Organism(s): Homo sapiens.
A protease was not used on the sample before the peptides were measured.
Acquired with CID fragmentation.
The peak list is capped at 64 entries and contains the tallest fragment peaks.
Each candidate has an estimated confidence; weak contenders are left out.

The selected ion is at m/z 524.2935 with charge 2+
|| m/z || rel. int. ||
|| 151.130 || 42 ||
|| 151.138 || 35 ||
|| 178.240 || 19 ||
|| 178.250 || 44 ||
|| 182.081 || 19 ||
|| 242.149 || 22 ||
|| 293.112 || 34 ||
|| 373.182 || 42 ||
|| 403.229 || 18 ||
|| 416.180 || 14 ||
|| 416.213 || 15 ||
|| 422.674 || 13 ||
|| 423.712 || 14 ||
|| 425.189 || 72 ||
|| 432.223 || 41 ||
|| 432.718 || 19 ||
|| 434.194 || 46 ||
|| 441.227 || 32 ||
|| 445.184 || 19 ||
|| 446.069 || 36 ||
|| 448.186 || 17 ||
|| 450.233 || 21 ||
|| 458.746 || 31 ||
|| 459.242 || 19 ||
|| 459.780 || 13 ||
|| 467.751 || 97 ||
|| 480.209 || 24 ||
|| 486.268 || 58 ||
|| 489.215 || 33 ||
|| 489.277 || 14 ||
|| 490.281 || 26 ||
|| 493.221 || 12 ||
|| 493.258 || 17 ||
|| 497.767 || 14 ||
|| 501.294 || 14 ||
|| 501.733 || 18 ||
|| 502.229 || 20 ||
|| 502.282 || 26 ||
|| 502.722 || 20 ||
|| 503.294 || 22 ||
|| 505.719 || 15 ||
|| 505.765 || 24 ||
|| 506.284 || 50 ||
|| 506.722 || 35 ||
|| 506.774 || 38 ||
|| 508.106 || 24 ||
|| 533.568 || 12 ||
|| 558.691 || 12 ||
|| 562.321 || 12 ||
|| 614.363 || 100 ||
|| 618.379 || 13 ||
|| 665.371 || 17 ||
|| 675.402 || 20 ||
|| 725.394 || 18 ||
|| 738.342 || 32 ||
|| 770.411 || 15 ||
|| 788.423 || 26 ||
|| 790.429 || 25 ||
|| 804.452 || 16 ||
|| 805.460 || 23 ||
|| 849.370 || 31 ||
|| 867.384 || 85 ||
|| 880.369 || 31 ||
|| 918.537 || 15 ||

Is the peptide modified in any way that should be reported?
No, none to report.

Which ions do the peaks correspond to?
m/z 562.321: y5
m/z 675.402: y6 +L
m/z 790.429: y7 +D
m/z 373.182: b3 +TRD
m/z 486.268: b4 +L
m/z 614.363: b5 +K
m/z 788.423: b7 +SS
m/z 458.746: b8++ +Q
m/z 242.149: y2-H2O
m/z 416.213: y4-H2O
m/z 770.411: b7-H2O
m/z 450.233: b8-NH3++

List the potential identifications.
TRDLKSSQL, probability 99%